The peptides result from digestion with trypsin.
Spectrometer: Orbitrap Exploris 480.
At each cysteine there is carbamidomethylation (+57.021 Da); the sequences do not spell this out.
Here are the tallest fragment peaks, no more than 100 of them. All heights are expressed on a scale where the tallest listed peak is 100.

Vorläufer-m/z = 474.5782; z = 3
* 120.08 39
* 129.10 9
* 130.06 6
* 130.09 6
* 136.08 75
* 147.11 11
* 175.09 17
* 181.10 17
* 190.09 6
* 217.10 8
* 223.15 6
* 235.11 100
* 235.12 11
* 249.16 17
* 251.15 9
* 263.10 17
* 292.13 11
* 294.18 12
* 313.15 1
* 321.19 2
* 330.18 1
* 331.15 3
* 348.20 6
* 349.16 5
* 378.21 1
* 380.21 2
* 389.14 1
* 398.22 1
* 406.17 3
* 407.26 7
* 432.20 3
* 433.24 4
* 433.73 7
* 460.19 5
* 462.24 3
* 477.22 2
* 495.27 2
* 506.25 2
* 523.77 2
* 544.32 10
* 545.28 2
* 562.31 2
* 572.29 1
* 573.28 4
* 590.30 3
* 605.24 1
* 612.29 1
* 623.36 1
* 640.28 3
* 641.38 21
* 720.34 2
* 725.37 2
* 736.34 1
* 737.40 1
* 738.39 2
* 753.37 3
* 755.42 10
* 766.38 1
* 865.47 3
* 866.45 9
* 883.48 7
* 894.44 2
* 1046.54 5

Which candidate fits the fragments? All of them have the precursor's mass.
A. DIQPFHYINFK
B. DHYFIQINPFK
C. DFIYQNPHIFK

The answer is C.

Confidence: 0.99
Identified fragments:
F immonium	120.08
y1-H2O	129.10
y1-NH3	130.09
Y immonium	136.08
y1	147.11
int HI-CO	223.15
a2	235.11
int PH	235.12
int HI	251.15
b2	263.10
int YQ	292.13
y2	294.18
y5²⁺	321.19
int PHI	348.20
int NPH	349.16
y6²⁺	378.21
int HIF	398.22
int YQN	406.17
y3	407.26
y7-NH3²⁺	433.73
int NPHI	462.24
int QNPH	477.22
int PHIF	495.27
y8²⁺	523.77
y4	544.32
y5	641.38
y6-NH3	738.39
y6	755.42
y7-NH3	866.45
y7	883.48
y8	1046.54